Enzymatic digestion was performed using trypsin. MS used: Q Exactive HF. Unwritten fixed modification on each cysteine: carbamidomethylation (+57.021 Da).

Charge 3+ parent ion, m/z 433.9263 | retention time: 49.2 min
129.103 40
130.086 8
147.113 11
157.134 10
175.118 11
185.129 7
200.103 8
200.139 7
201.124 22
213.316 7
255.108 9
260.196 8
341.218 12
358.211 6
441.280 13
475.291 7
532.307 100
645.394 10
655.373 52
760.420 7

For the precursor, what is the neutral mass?
Taking the proton mass 1.00728 off the m/z and then multiplying by 3 gives 1298.757 Da.

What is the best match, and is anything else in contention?
AKAIGVDIGGTGIK
Posterior probability: 0.99
Close rivals: nothing close

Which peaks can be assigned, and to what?
y1 at 147.113; y2 at 260.196; y5 at 475.291; y6 at 532.307; y7 at 645.394; y8 at 760.420; b2 at 200.139; b5 at 441.280; b7 at 655.373; y1-H2O at 129.103; y1-NH3 at 130.086; y4-NH3²⁺ at 201.124; int. AI-CO at 157.134; int. AI at 185.129; int. AIGV at 341.218